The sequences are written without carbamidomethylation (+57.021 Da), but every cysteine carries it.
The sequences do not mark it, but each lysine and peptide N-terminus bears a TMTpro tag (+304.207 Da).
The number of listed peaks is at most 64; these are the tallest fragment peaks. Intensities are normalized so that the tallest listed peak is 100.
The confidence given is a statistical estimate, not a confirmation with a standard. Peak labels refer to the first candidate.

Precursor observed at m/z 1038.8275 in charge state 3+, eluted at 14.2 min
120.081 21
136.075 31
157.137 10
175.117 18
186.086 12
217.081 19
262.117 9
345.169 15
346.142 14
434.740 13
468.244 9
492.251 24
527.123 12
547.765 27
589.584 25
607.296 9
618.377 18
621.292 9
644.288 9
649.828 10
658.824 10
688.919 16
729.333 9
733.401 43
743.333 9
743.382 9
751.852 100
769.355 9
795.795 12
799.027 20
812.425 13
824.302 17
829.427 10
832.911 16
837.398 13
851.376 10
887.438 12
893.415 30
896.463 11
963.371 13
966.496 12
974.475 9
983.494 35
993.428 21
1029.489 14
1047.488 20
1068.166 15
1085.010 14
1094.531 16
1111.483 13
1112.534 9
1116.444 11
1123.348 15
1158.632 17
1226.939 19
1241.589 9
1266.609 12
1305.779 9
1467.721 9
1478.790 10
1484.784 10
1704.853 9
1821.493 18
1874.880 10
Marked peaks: 175.12 -> y1 +R | 893.42 -> y8 | 1111.48 -> y10 +AM[Oxidation] | 618.38 -> b3 +DVV | 733.40 -> b4 +D | 896.46 -> b5 +Y | 983.49 -> b6 +S | 1112.53 -> b7 +E | 1241.59 -> b8 +E | 1047.49 -> y10-CH4SO | 1094.53 -> b7-H2O | 120.08 -> imm. F | 136.08 -> imm. Y
Best match: DVVDYSEENFAIVFAAM[Oxidation]GVNM[Oxidation]ETAR (90%)
Modified residues: oxidation on M17 and oxidation on M21
Monoisotopic mass: 3113.4646 Da
Mass error: -1.3 ppm
Share of listed intensity explained: 27%
Bond coverage: 9 of 24
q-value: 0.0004
Source protein: V-type proton ATPase subunit B, brain isoform (ATP6V1B2, P21281)
Species: Homo sapiens
Residues the ladder does not order: D1-V3, N9-A15, A16-M17, G18-A24

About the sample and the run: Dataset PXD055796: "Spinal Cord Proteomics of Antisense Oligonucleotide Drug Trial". Sampled organism(s): Homo sapiens. Sample details: run type: fraction series; material: spinal cord tissue; extract: high-pH reversed-phase peptide fraction; fraction: 62. Protein digestion was performed with trypsin. Fragment spectra were generated by HCD and measured on Orbitrap Astral.